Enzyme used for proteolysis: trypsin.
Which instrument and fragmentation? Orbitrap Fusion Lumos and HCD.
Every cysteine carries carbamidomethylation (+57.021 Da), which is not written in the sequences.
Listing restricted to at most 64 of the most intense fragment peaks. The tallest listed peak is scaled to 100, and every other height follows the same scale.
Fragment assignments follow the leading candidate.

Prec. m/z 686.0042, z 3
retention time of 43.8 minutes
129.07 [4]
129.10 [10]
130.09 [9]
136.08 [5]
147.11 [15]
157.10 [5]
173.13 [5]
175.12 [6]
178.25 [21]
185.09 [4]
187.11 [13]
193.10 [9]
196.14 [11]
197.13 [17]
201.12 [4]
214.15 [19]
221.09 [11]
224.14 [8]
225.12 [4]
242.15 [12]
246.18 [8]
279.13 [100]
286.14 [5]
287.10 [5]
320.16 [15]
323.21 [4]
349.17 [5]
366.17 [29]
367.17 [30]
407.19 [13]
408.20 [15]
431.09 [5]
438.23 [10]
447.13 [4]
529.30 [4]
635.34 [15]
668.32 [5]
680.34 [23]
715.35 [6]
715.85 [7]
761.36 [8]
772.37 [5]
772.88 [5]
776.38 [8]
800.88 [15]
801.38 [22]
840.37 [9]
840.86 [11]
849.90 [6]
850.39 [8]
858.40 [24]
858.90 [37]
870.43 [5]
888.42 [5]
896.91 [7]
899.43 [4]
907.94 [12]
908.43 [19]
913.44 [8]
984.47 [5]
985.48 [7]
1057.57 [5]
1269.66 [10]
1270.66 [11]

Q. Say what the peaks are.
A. 147.11 y1 +K; 246.18 y2 +V; 1057.57 y9; 529.30 y9 2+; 1269.66 y11 +PD; 635.34 y11 2+; 715.35 y12 2+ +C; 772.37 y13 2+ +N; 800.88 y14 2+ +G; 858.40 y15 2+ +D; 907.94 y16 2+ +V; 242.15 b2 +QL; 129.10 y1-H2O; 130.09 y1-NH3; 849.90 y15-NH3 2+; 899.43 y16-NH3 2+; 224.14 b2-H2O; 225.12 b2-NH3; 323.21 b3-H2O; 438.23 b4-H2O; 840.37 b15-H2O 2+; 840.86 b15-NH3 2+; 896.91 b16-H2O 2+; 214.15 a2; 680.34 precursor-NH3 3+; 287.10 int. DGN; 447.13 int. DGNC; 715.85 y12 2+ iso1; 772.88 y13 2+ iso1; 801.38 y14 2+ iso1; 858.90 y15 2+ iso1; 908.43 y16 2+ iso1; 1270.66 y11 iso1

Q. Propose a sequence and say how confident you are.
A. QLVDGNCPDCGRPVELVK
Assignment confidence: 99%

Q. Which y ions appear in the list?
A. y1, y2, y9, y11, y12, y13, y14, y15 and y16.